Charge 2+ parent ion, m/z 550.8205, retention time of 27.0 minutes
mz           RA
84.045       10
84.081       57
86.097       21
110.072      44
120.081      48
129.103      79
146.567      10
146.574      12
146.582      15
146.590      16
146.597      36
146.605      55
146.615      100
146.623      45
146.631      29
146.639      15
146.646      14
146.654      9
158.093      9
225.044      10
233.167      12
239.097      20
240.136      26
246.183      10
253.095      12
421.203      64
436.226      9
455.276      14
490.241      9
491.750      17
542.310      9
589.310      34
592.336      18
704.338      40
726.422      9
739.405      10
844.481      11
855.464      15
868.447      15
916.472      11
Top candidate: KQLQEVEKV - 90%
Mods: none | Explained intensity: 17% | Organism: Homo sapiens | Order not fixed by the main ion series: K1-Q2, L3-V6, K8-V9
Peak assignments:
ion	m/z
y2	246.183
y7	844.481
b6	726.422
b7	855.464
b2-NH3	240.136
precursor-NH3^2	542.310
imm. E-H2O	84.045
imm. K-NH3	84.081
imm. L/I	86.097

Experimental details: Species sampled: Homo sapiens. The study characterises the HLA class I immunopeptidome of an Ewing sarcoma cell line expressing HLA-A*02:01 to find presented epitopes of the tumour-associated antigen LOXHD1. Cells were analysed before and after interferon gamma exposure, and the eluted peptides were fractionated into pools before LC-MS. The sample: run type: fraction series; strain: SK-N-MC expressing HLA-A*02:01; material: cells; health: Ewing sarcoma; treatment: interferon gamma; dose: 100 IU/mL; time: 24 h; extract: HLA class I peptides (bb7.2 immunoprecipitation); fraction: 2. Digestion: none; peptides measured without protease treatment. Instrument: Orbitrap Fusion, HCD.